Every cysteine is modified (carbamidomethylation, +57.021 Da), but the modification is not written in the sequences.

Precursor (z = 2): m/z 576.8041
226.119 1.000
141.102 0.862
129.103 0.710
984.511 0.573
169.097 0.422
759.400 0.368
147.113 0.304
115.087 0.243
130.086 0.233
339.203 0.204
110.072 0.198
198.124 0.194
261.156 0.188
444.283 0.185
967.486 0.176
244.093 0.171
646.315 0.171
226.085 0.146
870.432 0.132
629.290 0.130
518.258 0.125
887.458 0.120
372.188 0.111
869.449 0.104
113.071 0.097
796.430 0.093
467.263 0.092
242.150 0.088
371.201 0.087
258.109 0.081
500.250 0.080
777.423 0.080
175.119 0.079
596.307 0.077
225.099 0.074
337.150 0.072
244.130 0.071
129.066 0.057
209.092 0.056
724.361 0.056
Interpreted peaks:
y1	147.113
y2	261.156
y4	518.258
y5	646.315
y6	759.400
y7	887.458
y8	984.511
b2	169.097
y1-H2O	129.103
y1-NH3	130.086
y2-NH3	244.130
y3-NH3	372.188
y4-H2O	500.250
y5-NH3	629.290
y6-H2O++	371.201
y7-H2O	869.449
y7-NH3	870.432
y8-NH3	967.486
a2	141.102
internal PQ-CO	198.124
internal PQ	226.119
internal QI	242.150
internal QE	258.109
internal PQI	339.203
internal PQIQ	467.263
internal PQIQE	596.307
internal PQIQEQ	724.361
Sequence: PAPQIQEQNK
Est. probability: 0.99
PTMs: none
Elemental formula: C49H81N15O17
Error: +0.1 ppm
Intensity explained: 81%
Cleavages seen: 7 of 9
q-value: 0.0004
Residues the ladder does not order: P1-A2, E7-Q8

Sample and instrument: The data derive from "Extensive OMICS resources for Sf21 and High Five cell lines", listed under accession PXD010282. The study's record names Spodoptera frugiperda and Trichoplusia ni. The proteins had been digested by trypsin. Multiply charged fragments may be listed at their singly charged m/z, since the data were charge-deconvoluted.